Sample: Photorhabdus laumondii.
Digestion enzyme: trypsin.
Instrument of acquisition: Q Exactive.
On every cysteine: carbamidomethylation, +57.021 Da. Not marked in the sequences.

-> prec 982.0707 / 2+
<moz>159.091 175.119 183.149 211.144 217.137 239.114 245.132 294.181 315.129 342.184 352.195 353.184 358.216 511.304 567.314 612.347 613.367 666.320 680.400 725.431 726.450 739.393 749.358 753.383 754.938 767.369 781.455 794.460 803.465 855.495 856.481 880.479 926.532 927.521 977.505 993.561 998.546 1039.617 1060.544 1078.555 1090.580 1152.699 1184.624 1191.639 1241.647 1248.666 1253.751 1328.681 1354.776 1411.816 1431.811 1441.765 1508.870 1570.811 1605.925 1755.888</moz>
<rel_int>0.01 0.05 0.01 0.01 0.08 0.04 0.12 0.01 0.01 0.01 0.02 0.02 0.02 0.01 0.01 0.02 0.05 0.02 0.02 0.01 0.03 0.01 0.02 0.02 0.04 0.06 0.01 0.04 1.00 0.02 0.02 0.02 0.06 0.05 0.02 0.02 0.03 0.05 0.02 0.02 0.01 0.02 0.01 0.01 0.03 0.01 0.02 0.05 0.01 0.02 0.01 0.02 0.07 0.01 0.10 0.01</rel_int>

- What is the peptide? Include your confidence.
  1) MLIPPGTTLLAEIPLLDR, 99%

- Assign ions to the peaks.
  y1 175.119
IP-CO internal 183.149
IP internal 211.144
a2 217.137
b2 245.132
PPGT internal 353.184
b3 358.216
y9-H2O^2+ 511.304
PPGTTL internal 567.314
y5 613.367
y6 726.450
y14^2+ 754.938
y15-H2O^2+ 794.460
y15^2+ 803.465
y7 855.495
y8 926.532
y9 1039.617
y10 1152.699
y11 1253.751
y13 1411.816
y14 1508.870
y15 1605.925
Another precursor seems to contribute: THLQDATPLTLGQEISGWAAMLTHNLK [z=3] - b2 239.114, b3 352.195, y5 612.347, b6 666.320, y6 725.431, b7 767.369, y7 856.481, y8 927.521, b9 977.505, y9 998.546, b10 1078.555, y10 1184.624, b11 1191.639, y11 1241.647, b12 1248.666, y12 1328.681, y13 1441.765, y14 1570.811, y16 1755.888